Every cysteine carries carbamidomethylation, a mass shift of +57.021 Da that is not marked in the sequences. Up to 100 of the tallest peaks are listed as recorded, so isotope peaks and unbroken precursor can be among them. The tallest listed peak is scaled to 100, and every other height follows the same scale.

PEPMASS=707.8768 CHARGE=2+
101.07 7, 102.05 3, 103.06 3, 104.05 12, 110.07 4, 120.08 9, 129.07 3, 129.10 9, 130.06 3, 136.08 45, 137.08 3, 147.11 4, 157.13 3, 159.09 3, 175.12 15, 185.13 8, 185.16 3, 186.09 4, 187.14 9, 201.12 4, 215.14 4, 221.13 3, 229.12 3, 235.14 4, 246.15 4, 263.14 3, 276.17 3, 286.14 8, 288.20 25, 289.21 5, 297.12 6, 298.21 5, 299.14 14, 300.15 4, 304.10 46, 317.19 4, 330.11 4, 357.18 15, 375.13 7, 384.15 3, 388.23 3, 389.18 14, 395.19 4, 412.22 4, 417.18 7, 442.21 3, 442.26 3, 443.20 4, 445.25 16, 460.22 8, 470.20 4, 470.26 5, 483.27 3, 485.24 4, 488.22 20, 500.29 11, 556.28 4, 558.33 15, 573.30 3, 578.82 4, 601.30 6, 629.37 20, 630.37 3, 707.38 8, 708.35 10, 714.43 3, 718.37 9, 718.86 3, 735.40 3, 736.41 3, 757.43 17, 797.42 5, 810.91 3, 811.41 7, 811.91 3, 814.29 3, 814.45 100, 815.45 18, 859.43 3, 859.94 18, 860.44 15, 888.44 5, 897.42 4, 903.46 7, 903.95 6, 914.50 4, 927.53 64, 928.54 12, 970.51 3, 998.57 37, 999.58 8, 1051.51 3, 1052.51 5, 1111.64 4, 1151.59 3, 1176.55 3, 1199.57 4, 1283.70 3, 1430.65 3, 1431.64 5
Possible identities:
#1 MGDLALGQALGAAAR: very strong, 99%
Elemental formula: C59H103N19O19S
Error: -0.6 ppm
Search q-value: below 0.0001
Protein: Thioredoxin domain-containing protein (MARPO_0077s0014, A0A2R6WLE3)
Observed mass: 1413.739 Da
Marked peaks: 175.12 [y1], 246.15 [y2], 317.19 [y3], 388.23 [y4], 445.25 [y5], 558.33 [y6], 629.37 [y7], 757.43 [y8], 814.45 [y9], 927.53 [y10], 998.57 [y11], 1111.64 [y12], 1283.70 [y14], 304.10 [b3], 417.18 [b4], 488.22 [b5], 601.30 [b6], 797.42 [y9-NH3], 470.20 [b5-H2O], 1151.59 [b13-H2O], 389.18 [a4], 460.22 [a5], 573.30 [a6], 129.07 [internal-GA], 157.13 [internal-LA-CO], 185.13 [internal-LA], 186.09 [internal-GQ], 201.12 [internal-DL-CO], 229.12 [internal-DL], 286.14 [internal-GDL], 298.21 [internal-LAL], 300.15 [internal-DLA], 357.18 [internal-GDLA], 101.07 [immonium Q], 104.05 [immonium M], 815.45 [y9 isotope], 928.54 [y10 isotope], 999.58 [y11 isotope]

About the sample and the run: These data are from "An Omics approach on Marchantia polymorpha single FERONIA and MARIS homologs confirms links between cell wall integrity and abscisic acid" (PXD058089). organism=Marchantia polymorpha. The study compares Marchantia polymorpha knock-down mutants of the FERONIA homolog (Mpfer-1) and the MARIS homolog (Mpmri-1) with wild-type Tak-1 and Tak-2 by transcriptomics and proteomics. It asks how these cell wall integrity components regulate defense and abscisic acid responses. The proteins had been digested by trypsin. The mass spectrometer used was Q Exactive Plus, with HCD as the fragmentation method.